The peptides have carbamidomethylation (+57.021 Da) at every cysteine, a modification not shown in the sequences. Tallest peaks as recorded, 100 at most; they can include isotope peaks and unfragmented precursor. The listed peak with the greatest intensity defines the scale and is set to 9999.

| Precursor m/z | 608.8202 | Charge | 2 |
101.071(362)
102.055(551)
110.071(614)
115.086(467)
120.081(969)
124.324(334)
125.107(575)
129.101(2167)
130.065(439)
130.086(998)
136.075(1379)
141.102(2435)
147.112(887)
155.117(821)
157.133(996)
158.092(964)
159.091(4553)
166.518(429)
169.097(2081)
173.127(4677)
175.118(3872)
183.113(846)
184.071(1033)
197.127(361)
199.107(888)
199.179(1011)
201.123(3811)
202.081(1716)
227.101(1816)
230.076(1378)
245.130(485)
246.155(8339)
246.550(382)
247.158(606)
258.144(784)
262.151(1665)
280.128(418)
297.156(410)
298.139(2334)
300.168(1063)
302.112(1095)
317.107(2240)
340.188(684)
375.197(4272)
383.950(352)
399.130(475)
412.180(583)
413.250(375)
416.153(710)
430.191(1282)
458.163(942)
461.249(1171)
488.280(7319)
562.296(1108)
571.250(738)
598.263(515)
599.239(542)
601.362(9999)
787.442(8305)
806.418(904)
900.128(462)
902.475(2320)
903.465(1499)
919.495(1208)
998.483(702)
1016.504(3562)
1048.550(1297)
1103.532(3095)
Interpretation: LSNDWLIEAR
Conf.: 99%
PTMs: none | Chemical formula: C54H85N15O17 | Precursor mass error: +0.9 ppm | Intensity explained: 70% | Bond coverage: 9 of 9
Ions assigned: 601.362 y(5)+ | 246.155 y(2)+ | 787.442 y(6)+ | 488.280 y(4)+ | 173.127 a(2)+ | 159.091 imm(W) | 375.197 y(3)+ | 175.118 y(1)+ | 201.123 b(2)+ | 1016.504 y(8)+ | 1103.532 y(9)+ | 298.139 b(3)-NH3+ | 902.475 y(7)+ | 317.107 internal SND | 202.081 internal SN | 230.076 internal ND | 430.191 b(4)+ | 302.112 internal DW | 300.168 internal WL | 184.071 internal SN-H2O | 158.092 y(1)-NH3+ | 183.113 b(2)-H2O+ | 416.153 internal NDW | 247.158 y(2)+ M+1 | 412.180 b(4)-H2O+ | 102.055 imm(E) | 599.239 b(5)-NH3+ | 598.263 b(5)-H2O+ | 297.156 b(3)-H2O+ | 413.250 internal WLI

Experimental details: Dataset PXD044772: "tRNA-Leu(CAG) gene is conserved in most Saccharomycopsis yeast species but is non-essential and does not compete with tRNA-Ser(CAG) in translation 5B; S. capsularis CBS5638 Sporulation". Sampled organism(s): Saccharomycopsis capsularis. Recorded for this sample: strain: CBS5638; material: cells; treatment: sporulation; time: 24 days; medium: YM agar. The digest was prepared with trypsin. Spectrometer: Q Exactive. Processing: isotope clusters collapsed and converted to charge 1; other peaks left as measured.